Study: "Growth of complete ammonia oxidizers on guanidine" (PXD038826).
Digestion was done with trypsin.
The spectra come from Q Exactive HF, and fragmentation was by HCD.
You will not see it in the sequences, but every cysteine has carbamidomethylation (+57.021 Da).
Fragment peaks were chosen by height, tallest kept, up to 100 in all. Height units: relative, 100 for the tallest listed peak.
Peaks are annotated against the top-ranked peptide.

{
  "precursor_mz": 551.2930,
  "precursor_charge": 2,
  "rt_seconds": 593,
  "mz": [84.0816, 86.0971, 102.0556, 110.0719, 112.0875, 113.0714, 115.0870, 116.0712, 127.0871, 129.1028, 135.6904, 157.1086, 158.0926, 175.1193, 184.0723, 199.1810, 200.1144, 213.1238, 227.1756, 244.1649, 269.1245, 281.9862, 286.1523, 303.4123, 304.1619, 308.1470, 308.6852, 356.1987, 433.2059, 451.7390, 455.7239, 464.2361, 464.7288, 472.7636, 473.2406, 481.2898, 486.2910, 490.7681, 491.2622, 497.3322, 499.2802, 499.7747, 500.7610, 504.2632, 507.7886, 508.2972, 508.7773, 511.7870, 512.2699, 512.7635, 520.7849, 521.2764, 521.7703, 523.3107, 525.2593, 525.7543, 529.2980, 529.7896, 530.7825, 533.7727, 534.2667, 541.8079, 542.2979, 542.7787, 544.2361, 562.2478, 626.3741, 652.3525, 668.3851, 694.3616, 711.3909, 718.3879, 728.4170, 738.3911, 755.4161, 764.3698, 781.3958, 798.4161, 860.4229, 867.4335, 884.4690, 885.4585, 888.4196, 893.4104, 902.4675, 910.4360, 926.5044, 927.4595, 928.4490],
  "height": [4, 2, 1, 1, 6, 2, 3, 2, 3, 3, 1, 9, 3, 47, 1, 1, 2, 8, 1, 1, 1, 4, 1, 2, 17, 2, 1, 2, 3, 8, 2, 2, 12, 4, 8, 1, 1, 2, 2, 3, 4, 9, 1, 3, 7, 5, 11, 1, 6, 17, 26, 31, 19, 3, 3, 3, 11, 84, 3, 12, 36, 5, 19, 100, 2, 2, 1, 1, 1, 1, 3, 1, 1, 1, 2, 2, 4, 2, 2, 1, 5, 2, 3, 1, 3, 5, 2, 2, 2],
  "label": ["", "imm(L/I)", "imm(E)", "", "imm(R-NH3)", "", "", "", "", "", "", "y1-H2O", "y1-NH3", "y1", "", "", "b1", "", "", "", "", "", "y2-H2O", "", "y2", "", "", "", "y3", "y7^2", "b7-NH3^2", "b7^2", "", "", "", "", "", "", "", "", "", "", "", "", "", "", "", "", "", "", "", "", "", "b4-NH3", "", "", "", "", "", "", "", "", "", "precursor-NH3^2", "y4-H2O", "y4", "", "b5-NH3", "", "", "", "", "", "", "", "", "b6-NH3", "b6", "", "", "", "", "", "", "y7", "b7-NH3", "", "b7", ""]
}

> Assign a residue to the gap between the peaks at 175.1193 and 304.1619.
The spacing comes out at 129.0426. That corresponds to glutamate (E), residue mass 129.0426.

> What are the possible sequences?
[Carbamyl]-RIAREEER (confidence 0.85)